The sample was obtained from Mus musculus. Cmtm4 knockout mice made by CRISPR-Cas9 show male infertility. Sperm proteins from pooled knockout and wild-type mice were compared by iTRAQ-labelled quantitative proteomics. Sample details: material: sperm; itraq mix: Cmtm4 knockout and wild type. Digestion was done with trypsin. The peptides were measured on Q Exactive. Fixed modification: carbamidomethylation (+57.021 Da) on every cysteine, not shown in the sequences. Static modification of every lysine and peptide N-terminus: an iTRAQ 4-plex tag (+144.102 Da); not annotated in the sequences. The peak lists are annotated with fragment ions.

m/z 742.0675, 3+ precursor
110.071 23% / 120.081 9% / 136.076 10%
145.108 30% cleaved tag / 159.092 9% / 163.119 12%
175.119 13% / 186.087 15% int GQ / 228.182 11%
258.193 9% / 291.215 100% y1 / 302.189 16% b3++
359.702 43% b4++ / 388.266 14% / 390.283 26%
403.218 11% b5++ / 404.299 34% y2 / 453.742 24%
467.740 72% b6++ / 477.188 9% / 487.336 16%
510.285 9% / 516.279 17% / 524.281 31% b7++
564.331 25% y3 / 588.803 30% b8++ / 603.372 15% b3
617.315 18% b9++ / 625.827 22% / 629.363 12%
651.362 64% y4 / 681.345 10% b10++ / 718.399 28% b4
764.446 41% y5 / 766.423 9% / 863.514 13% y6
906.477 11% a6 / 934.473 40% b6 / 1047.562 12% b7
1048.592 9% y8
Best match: AKDDSELEGQVISCLK - 99%
PTMs: only the fixed ones
Precursor mass error: +1.1 ppm
Intensity explained: 72%
Cleavages seen: 13 of 15
Protein match: Golgi apparatus protein 1 (Glg1, Q61543)
Measured neutral mass: 2223.181 Da